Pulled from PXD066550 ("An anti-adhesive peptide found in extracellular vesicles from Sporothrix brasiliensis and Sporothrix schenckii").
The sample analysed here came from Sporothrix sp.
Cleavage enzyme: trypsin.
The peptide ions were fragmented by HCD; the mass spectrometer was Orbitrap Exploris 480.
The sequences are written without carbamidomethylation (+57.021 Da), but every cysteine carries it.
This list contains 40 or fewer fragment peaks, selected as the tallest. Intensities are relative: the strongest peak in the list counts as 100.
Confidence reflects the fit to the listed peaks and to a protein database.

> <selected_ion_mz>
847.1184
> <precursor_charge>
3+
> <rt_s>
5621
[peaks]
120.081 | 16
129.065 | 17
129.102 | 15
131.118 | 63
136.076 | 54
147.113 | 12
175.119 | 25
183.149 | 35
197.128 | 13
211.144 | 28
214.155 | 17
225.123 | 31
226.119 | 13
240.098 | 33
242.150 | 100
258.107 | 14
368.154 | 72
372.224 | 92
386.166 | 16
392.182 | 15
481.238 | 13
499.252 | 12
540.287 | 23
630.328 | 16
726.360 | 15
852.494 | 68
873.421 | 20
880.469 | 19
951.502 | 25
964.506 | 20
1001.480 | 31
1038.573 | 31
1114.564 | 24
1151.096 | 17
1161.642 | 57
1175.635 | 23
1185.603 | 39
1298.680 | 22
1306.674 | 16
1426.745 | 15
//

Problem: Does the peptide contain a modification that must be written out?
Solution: No, nothing to report.

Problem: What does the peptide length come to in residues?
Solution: It contains 21 residues.

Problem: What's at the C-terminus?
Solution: Residue: arginine (R).

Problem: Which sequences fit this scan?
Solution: EQQLLPIYQQLAIQFADLHDR
Posterior probability: 0.99
Could also be: none close

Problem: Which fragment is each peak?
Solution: 175.119 is y1 | 540.287 is y4 | 726.360 is y6 | 873.421 is y7 | 1001.480 is y8 | 1114.564 is y9 | 1185.603 is y10 | 1298.680 is y11 | 1426.745 is y12 | 964.506 is y16++ | 258.107 is b2 | 386.166 is b3 | 499.252 is b4 | 240.098 is b2-H2O | 368.154 is b3-H2O | 481.238 is b4-H2O | 630.328 is int(PIYQQ) | 120.081 is imm F | 136.076 is imm Y

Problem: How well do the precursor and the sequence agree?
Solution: From the calculated m/z, 847.1150, an error of +4.1 ppm follows.

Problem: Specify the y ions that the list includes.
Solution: y1, y4, y6, y7, y8, y9, y10, y11, y12 and y16.

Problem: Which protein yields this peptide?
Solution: Acetyl-coenzyme-A carboxylase (ACC1, A0ABP0B0D5, Sporothrix eucalyptigena), residues 2122 to 2142 (not unique: other genes encoding it, 1).